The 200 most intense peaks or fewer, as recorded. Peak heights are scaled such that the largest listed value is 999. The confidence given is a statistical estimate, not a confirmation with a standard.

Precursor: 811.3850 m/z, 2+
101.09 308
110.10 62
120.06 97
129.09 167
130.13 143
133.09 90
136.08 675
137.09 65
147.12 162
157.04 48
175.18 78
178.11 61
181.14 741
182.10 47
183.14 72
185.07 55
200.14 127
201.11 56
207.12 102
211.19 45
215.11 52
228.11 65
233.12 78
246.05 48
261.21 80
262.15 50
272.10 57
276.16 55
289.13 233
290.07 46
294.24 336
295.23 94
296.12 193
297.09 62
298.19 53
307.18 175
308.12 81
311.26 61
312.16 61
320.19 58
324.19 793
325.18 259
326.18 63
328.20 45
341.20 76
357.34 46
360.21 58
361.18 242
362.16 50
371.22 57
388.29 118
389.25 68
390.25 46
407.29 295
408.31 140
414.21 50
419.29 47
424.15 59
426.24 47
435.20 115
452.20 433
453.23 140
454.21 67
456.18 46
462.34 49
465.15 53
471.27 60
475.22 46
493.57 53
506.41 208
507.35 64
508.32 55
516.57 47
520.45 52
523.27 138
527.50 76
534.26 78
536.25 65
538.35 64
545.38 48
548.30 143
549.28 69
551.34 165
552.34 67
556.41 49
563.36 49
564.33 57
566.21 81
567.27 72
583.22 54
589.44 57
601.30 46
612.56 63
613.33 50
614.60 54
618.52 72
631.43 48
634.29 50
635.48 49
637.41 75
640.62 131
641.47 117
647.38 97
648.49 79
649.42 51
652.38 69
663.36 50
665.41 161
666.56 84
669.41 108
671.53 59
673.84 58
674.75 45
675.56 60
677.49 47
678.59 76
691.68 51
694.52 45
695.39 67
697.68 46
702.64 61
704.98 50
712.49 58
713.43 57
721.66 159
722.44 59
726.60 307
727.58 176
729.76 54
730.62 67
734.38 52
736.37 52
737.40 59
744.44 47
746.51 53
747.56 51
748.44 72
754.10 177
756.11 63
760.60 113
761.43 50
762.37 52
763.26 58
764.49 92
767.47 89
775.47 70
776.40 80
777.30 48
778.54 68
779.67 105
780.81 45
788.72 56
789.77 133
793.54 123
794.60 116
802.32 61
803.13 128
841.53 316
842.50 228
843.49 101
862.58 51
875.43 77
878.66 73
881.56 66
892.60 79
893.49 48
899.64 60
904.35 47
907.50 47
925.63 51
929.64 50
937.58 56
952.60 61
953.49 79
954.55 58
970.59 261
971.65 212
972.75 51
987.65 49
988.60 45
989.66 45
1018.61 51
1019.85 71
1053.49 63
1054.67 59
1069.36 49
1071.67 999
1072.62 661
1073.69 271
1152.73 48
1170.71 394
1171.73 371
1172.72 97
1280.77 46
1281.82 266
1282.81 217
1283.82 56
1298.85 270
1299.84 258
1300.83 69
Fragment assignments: 1071.67: y9, 324.19: b2, 1072.62: y9 iso1, 452.20: b3, 1170.71: y10, 294.24: y2, 841.53: y7, 726.60: y6, 407.29: y3, 1298.85: y11, 970.59: y8, 1299.84: y11 iso1, 506.41: y4, 296.12: a2, 727.58: y6 iso1, 129.09: y1-18, 551.34: b4, 147.12: y1, 453.23: b3 iso1, 523.27: a4, 435.20: b3-17, 669.41: y5, 120.06: imm. F, 953.49: b8, 534.26: b4-17, 652.38: b5, 552.34: b4 iso1, 507.35: y4 iso1, 952.60: y8-18, 954.55: b8 iso1, 634.29: b5-18, 1280.77: y11-18
Peptide: YC[Carbamidomethyl]QVTEDGYVIFK
Confidence: 99%
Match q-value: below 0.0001
From protein: Uncharacterized protein (TGME49_246720, A0A125YIW9)
Residues: 84-96
Protein's organism: Toxoplasma gondii
Order taken from the database: Y1-C2

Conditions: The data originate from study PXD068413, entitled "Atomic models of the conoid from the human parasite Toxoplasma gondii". This sample is of Toxoplasma gondii origin. Protease: trypsin. Acquired on Orbitrap Eclipse. Fragment tolerance: 0.5 m/z.